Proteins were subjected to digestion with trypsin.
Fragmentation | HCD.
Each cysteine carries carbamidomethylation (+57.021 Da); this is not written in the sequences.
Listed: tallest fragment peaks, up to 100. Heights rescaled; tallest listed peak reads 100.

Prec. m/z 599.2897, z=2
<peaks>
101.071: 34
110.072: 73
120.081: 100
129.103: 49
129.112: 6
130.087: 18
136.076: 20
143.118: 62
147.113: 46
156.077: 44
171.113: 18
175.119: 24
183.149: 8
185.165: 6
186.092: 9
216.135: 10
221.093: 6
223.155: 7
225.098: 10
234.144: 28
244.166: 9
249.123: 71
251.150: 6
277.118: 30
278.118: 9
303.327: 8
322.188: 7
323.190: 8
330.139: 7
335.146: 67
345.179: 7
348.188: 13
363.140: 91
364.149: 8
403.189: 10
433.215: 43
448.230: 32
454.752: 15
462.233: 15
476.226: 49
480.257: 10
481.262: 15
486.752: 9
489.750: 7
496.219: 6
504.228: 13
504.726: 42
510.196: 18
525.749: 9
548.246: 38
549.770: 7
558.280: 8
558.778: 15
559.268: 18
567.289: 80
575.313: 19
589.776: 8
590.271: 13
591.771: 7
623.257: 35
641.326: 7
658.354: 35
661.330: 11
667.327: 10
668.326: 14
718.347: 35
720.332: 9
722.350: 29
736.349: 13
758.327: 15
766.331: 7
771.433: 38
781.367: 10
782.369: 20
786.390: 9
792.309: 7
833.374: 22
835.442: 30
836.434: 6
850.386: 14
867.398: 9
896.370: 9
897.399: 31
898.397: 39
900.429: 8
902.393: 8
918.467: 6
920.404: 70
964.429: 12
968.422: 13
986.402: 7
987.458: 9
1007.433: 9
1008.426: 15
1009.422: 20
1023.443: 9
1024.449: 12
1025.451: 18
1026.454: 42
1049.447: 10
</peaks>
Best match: AN[Ammonia-loss]GHLM[Oxidation]LNNSK
Conf.: 0.70
Observed mass: 1196.565 Da
Fragment matches: 363.140: b4+ | 567.289: precursor-CH4SO++ | 110.072: imm. H | 335.146: a4+ | 129.103: y1-H2O+ | 476.226: b5+ | 147.113: y1+ | 771.433: y7-CH4SO+ | 658.354: y6-CH4SO+ | 623.257: b6+ | 448.230: a5+ | 835.442: y7+ | 722.350: y6+ | 234.144: y2+ | 833.374: b8-NH3+ | 575.313: y5+ | 130.087: y1-NH3+ | 454.752: y8-CH4SO++ | 462.233: y4+ | 850.386: b8+ | 348.188: y3+ | 736.349: b7+ | 964.429: b9+ | 216.135: y2-H2O+ | 786.390: b8-CH4SO+ | 486.752: y8++ | 987.458: b10-CH4SO+ | 558.280: y5-NH3+ | 900.429: b9-CH4SO+